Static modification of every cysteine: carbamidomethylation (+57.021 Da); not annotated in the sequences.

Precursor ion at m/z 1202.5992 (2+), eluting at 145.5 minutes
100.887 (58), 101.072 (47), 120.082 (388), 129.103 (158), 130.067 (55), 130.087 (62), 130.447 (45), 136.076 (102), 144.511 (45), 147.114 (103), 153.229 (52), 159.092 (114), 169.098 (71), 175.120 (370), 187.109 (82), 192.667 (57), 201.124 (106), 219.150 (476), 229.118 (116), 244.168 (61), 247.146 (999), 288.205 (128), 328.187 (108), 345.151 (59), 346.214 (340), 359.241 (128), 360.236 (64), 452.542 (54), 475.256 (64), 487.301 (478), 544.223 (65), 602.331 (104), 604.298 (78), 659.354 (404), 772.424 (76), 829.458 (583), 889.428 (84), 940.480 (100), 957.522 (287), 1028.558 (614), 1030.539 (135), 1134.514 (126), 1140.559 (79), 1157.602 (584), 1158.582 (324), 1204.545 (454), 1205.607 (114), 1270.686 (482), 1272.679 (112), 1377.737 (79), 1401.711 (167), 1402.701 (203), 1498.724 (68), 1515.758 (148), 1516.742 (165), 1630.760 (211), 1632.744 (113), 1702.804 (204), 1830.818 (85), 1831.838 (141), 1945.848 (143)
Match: VFVLDEADNMLEAQGLGDQAIR (99%)
Chemical formula: C103H166N28O36S
Calculated mass: 2403.1740 Da
Error: +4.1 ppm
From protein: ATP-dependent RNA helicase DBP5 (DBP5, Q5AJD0)
Location: 293-314
Organism: Candida albicans
Peak labels: imm Q (101.072), imm F (120.082), y1+ (175.120), int. LD-CO (201.124), a2+ (219.150), int. LD (229.118), b2+ (247.146), y2+ (288.205), int. VLD (328.187), b3+ (346.214), y3+ (359.241), int. FVLD (475.256), y4+ (487.301), y5+ (602.331), y6+ (659.354), y7+ (772.424), y8+ (829.458), b8+ (889.428), y9-NH3+ (940.480), y9+ (957.522), y10+ (1028.558), b10+ (1134.514), y11-NH3+ (1140.559), y11+ (1157.602), y12+ (1270.686), y13+ (1401.711), y14-NH3+ (1498.724), y14+ (1515.758), y15+ (1630.760), b15+ (1632.744)

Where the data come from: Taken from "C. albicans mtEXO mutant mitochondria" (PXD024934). Taxonomy: Candida albicans. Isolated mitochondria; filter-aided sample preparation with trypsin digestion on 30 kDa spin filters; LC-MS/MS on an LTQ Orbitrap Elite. Recorded for this sample: material: isolated mitochondria; extract: FASP trypsin digest. Proteolysis was carried out with trypsin. MS2 spectra: HCD, acquired on LTQ Orbitrap Elite.